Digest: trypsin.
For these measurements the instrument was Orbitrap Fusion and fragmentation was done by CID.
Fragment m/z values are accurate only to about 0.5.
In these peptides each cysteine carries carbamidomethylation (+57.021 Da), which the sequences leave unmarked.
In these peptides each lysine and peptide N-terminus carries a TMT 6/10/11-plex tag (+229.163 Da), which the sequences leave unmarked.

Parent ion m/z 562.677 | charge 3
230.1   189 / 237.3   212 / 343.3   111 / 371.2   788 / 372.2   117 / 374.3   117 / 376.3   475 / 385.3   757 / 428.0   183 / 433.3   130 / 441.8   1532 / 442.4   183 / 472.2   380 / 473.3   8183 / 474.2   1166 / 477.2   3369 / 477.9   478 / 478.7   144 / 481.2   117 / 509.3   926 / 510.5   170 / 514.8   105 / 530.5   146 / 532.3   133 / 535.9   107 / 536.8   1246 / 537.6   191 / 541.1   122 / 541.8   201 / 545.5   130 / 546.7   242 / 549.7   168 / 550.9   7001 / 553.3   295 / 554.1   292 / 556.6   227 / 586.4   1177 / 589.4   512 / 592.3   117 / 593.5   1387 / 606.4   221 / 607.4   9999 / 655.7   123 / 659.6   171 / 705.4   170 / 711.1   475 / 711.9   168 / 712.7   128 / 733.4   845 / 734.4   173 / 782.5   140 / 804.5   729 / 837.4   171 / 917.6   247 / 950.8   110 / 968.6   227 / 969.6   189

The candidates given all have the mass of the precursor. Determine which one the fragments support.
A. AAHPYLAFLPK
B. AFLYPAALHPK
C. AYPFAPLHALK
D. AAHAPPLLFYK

A, i.e. AAHPYLAFLPK. In terms of matched b and y ions, the counts are 18 for A, 6 for B, 2 for C and 7 for D.

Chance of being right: 0.99
Matched peaks: 607.4: b9++, 473.3: y2, 550.9: b8++, 477.2: b7++, 441.8: b6++, 586.4: y3, 474.2: y2 isotope, 509.3: b3, 733.4: y4, 385.3: b5++, 804.5: y5, 589.4: y8++, 376.3: y1, 917.6: y6, 556.6: p-H2O+++, 606.4: b4, 237.3: y2++, 541.8: b8-H2O++, 734.4: y4 isotope, 510.5: b3 isotope